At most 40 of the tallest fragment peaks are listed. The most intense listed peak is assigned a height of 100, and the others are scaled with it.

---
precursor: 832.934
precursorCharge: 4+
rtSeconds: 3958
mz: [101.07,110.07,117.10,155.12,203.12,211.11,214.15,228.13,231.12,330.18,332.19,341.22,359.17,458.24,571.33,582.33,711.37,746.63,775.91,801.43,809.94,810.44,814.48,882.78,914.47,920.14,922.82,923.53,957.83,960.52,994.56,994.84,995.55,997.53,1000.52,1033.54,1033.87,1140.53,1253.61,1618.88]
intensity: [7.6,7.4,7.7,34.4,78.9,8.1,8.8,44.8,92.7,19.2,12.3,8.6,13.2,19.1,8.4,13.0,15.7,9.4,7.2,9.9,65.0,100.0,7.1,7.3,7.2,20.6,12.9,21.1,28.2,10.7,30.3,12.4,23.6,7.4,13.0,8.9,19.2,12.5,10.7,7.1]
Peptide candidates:
1) VMVQINTSGEESKHGLPPSETIAIVEHINAK | probable
Modified residues: none
Molecular formula: C144H238N40O48S
Monoisotopic mass: 3327.7133 Da
Explained intensity: 76%
Bonds covered: 11 of 30
Protein match: Pyridoxal phosphate homeostasis protein (PLPBP, O94903)
Position in protein: 141-171
Precursor neutral mass: 3327.707 Da
Peaks accounted for: 101.07 (immonium Q) | 110.07 (immonium H) | 203.12 (a2) | 228.13 (int. VQ) | 231.12 (b2) | 330.18 (b3) | 332.19 (y3) | 341.22 (int. VQI) | 359.17 (int. MVQ) | 458.24 (b4) | 571.33 (b5) | 582.33 (y5) | 711.37 (y6) | 801.43 (y15-17^2) | 809.94 (y15^2) | 810.44 (y7) | 920.14 (y26^3) | 923.53 (y8) | 957.83 (y27^3) | 994.56 (y9) | 1000.52 (y28^3) | 1033.54 (y29^3) | 1618.88 (y15)

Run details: Sample origin: Homo sapiens. Recorded for this sample: extract: whole proteome; method: triplex SILAC (light/medium/heavy), basic reversed-phase fractionation, Q Exactive; silac mix: light lenalidomide 1 uM, medium lenalidomide 10 uM, heavy DMSO; fraction: 14. Digested with trypsin. Precursors were fragmented using HCD.